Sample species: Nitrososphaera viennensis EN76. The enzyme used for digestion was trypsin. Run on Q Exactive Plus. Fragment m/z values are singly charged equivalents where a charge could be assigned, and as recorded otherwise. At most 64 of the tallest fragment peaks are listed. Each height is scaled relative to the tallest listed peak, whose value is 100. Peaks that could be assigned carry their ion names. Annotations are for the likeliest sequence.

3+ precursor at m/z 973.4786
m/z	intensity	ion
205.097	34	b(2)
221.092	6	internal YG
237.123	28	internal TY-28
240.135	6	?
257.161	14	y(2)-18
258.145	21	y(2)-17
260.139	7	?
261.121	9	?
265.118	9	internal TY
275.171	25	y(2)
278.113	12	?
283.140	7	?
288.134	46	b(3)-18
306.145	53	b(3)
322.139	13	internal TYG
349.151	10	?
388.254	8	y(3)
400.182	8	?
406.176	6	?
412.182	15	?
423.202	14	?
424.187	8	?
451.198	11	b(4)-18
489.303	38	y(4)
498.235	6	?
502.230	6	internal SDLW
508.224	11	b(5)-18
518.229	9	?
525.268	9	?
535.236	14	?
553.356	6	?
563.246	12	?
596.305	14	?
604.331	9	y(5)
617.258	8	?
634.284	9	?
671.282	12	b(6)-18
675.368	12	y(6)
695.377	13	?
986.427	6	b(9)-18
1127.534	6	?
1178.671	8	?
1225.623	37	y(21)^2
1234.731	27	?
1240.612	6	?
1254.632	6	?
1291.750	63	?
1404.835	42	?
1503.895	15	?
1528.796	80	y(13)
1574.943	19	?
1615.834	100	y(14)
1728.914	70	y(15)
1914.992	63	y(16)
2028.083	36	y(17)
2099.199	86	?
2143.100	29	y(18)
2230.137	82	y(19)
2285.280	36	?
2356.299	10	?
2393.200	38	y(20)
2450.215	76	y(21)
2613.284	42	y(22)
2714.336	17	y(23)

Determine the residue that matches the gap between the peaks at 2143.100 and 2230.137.
Gap of 87.037 observed, consistent with residue mass 87.032 for serine (S).

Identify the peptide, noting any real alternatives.
* GFTYGYSDLWLSPETRQEIADTIQK [0.99]

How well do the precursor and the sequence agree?
Theoretical m/z 973.4784; mass error +0.2 ppm.